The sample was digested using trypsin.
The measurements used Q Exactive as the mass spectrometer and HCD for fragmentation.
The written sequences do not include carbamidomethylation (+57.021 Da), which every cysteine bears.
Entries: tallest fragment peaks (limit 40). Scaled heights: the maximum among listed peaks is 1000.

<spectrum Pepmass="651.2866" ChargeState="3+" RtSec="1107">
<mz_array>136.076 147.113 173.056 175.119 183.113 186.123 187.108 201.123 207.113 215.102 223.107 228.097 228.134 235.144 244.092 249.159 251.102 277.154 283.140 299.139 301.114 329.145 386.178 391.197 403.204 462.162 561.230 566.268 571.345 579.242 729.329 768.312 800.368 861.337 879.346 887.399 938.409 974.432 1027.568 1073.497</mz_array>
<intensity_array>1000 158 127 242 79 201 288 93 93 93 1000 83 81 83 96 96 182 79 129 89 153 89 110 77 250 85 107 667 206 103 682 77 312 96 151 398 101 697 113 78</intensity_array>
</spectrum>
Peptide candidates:
1. SYGDGVGDQVSSAYYNNR | 0.99
Formula: C82H118N24O32
Monoisotopic mass: 1950.8344 Da
Error: +1.8 ppm
Matched intensity: 79%
Bond coverage: 10 of 17
Precursor neutral mass: 1950.838 Da
Stretches of unproven order: S1-Y2, G3-V6, G7-Q9
Identified fragments: 175.119 -> y1; 403.204 -> y3; 566.268 -> y4; 729.329 -> y5; 800.368 -> y6; 887.399 -> y7; 974.432 -> y8; 1073.497 -> y9; 251.102 -> b2; 579.242 -> b6; 879.346 -> b9; 386.178 -> y3-NH3; 462.162 -> b5-H2O; 561.230 -> b6-H2O; 861.337 -> b9-H2O; 223.107 -> a2; 173.056 -> internal GD; 187.108 -> internal VS; 228.134 -> internal QV; 244.092 -> internal DQ; 301.114 -> internal GDQ; 329.145 -> internal GDGV; 136.076 -> imm. Y